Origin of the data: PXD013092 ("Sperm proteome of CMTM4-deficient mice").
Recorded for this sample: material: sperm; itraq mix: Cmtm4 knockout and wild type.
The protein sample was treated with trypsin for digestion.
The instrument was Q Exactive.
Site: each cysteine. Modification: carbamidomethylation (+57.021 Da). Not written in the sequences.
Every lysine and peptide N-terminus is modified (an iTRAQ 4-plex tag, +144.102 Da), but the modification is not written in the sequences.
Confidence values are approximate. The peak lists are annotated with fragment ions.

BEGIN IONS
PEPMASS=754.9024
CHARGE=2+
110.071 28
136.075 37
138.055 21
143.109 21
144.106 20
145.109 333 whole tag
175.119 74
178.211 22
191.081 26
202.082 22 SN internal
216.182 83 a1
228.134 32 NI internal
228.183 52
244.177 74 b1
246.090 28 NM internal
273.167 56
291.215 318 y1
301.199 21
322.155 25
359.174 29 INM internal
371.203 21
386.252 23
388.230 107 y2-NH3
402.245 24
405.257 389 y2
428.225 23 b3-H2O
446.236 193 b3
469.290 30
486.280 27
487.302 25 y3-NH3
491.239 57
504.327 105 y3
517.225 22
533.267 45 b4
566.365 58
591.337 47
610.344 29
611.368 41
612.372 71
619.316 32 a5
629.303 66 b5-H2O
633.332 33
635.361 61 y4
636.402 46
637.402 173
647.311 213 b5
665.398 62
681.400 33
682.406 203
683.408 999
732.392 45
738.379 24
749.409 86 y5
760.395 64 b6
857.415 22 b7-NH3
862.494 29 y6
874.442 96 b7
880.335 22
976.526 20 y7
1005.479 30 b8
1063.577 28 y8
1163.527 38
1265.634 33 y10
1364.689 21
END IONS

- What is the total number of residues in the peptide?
  It contains 11 residues.

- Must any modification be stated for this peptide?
  None to report.

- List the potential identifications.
  VSDSNINMVNK
Match confidence: confident